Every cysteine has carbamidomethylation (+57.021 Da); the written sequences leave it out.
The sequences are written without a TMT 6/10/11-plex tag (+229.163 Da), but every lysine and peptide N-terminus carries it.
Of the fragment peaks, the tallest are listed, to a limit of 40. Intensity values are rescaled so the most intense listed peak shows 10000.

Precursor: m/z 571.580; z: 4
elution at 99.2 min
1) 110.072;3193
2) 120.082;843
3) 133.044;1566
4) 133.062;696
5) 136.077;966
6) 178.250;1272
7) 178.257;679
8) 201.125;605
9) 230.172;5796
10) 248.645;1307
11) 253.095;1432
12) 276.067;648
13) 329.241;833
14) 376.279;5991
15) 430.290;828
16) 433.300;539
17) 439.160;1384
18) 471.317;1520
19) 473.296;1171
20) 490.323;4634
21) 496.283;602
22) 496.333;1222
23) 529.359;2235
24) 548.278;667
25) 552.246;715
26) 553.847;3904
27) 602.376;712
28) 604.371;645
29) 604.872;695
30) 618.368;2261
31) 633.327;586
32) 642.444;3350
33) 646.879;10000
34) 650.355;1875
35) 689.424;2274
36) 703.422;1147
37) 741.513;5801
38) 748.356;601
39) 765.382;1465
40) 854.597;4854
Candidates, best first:
1) VTVIVLHDEGILDCNK (confidence 0.99)
Observed mass: 2282.291 Da; Order not shown by the fragments: none
Assigned peaks: 646.879 b10(2+); 376.279 y1; 741.513 b5; 230.172 cleaved tag; 854.597 b6; 490.323 y2; 553.847 b8(2+); 642.444 b4; 110.072 immonium H; 618.368 b9(2+); 529.359 b3; 650.355 y3; 133.044 immonium C(cam); 765.382 y4; 253.095 int(HD); 439.160 int(HDEG); 496.333 b7(2+); 473.296 y2-17; 703.422 b11(2+); 329.241 b1; 430.290 b2; 276.067 int(DC); 201.125 int(TV); 496.283 y6(2+); 748.356 y4-17; 633.327 y3-17

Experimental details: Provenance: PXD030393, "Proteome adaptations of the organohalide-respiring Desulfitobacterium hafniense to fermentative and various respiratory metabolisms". The sample was sourced from Desulfitobacterium hafniense DCB-2. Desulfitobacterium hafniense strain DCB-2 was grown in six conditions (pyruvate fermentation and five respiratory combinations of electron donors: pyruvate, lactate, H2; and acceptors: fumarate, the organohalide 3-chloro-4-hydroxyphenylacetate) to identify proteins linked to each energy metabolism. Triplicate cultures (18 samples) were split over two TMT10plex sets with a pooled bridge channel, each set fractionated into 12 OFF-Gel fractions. Recorded for this sample: strain: DCB-2; material: cells; extract: OFF-Gel peptide fraction; fraction: 02. Digest: trypsin. Fragmentation was carried out by HCD, with Orbitrap Fusion Lumos as the instrument.